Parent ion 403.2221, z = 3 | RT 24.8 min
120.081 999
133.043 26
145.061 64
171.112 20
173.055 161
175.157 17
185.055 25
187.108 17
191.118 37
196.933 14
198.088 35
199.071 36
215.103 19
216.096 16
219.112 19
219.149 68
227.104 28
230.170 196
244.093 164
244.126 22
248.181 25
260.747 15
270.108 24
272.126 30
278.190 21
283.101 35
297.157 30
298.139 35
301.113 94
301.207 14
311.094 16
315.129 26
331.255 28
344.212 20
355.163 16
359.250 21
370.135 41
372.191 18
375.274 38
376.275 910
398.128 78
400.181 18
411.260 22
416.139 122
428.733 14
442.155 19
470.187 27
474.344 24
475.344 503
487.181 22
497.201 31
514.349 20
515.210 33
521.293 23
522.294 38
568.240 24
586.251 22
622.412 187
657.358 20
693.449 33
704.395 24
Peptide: DGAGDVAFVK[+229.1629]
Certainty: firm, 99%
Alternative assignments: none found
Mods: a TMT 6/10/11-plex tag on K10
Theoretical neutral mass: 1206.6447 Da
Intensity explained: 81%
Cleavages seen: 8 of 9
Neutral mass: 1206.644 Da
Ion assignments: 120.081: immonium F, 145.061: a_2, 171.112: int(VA), 173.055: b_2, 187.108: int(DV-CO), 191.118: int(AF-CO), 215.103: int(DV), 216.096: a_3, 219.112: int(AF), 230.170: whole tag, 244.093: b_3, 272.126: int(GDV), 283.101: b_4-H2O, 301.113: b_4, 359.250: y_1-NH3, 376.275: y_1, 398.128: b_5-H2O, 416.139: b_5, 475.344: y_2, 497.201: b_6-H2O, 515.210: b_6, 568.240: b_7-H2O, 586.251: b_7, 622.412: y_3, 693.449: y_4

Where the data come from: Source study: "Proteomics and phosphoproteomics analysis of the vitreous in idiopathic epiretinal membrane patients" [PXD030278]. Organism: Homo sapiens. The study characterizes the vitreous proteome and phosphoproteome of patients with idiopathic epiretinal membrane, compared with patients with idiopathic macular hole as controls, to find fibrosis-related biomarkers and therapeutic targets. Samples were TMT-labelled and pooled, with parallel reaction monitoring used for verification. Recorded for this sample: material: vitreous humor. Protease for the digest: trypsin. Data were collected with HCD fragmentation on Orbitrap Exploris 480.